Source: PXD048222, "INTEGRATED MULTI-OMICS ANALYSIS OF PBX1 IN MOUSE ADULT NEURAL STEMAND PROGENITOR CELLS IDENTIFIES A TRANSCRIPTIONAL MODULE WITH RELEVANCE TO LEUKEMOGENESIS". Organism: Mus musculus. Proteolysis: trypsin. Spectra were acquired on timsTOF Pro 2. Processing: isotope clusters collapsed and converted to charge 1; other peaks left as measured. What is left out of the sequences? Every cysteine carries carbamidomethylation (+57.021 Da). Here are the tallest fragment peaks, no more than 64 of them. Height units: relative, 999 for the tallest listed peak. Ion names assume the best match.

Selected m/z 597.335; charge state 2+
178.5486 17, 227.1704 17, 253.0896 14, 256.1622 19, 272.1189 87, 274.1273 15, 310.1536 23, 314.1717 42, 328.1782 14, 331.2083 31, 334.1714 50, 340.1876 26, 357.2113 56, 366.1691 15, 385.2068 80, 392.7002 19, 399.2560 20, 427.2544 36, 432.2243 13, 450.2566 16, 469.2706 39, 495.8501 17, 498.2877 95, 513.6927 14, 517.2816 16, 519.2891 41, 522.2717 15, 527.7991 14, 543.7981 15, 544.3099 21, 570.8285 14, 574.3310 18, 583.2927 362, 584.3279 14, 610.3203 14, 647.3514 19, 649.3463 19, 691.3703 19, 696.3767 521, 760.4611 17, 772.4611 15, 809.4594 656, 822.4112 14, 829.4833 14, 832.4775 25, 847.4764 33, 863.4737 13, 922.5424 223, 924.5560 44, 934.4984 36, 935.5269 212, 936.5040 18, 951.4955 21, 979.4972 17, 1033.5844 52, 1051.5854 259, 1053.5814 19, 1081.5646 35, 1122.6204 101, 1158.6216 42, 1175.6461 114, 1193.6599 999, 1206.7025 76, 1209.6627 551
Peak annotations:
- 331.2083: y3 +GVR
- 583.2927: y5 +DH
- 696.3767: y6 +L
- 809.4594: y7 +L
- 922.5424: y8 +L
- 1051.5854: y9 +E
- 1122.6204: y10 +A
- 385.2068: b4
- 498.2877: b5 +L
- 450.2566: y4-H2O
- 1033.5844: y9-H2O
- 357.2113: a4
- 1193.6599: precursor
- 314.1717: int. AEL
- 427.2544: int. AELL
Match: AAELLLDHGVR (99%)
Calculated monoisotopic mass: 1192.6564 Da
Bond coverage: 7 of 10
Organism: Mus musculus
Residues whose order the peaks leave open: D7-H8, G9-R11